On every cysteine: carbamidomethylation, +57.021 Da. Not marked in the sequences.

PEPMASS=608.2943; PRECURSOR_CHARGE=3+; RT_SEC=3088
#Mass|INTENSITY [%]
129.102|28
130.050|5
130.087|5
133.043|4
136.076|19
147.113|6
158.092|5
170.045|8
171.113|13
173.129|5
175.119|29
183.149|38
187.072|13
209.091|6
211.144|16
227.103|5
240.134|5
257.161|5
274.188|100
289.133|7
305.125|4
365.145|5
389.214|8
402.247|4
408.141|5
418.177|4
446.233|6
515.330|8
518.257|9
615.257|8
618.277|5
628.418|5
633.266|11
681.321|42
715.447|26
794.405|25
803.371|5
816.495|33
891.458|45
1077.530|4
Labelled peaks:
mz,ion
175.12,y1
274.19,y2
389.21,y3
518.26,y4
681.32,y5
794.41,y6
891.46,y7
446.23,y7²⁺
1077.53,y9
289.13,b2
418.18,b3
633.27,b6
803.37,b8
158.09,y1-NH3
257.16,y2-NH3
615.26,b6-H2O
133.04,a1
171.11,int. LG
183.15,int. PL-CO
187.07,int. GE
209.09,int. EP-H2O
211.14,int. PL
227.10,int. EP
408.14,int. YED
618.28,int. PLYED
136.08,Y immonium
Candidate sequences: {"CKEAGSLGEPLYEDVR": "99%"}
Modified residues: only the fixed ones | Precursor error: +2.4 ppm | Protein match: Pyruvate ferredoxin/flavodoxin oxidoreductase family protein (TDE_0665, Q73PY0) | Position in protein: 332-347 | Order not shown by the fragments: C1-K2, A4-S6

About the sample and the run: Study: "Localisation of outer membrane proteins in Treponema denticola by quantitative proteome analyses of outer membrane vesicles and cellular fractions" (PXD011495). The sample was taken from Treponema denticola ATCC 35405. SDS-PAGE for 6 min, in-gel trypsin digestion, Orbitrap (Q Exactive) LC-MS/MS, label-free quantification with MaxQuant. Conditions of this sample: strain: ATCC 35405. Proteolysis: trypsin. Instrument: Q Exactive, HCD.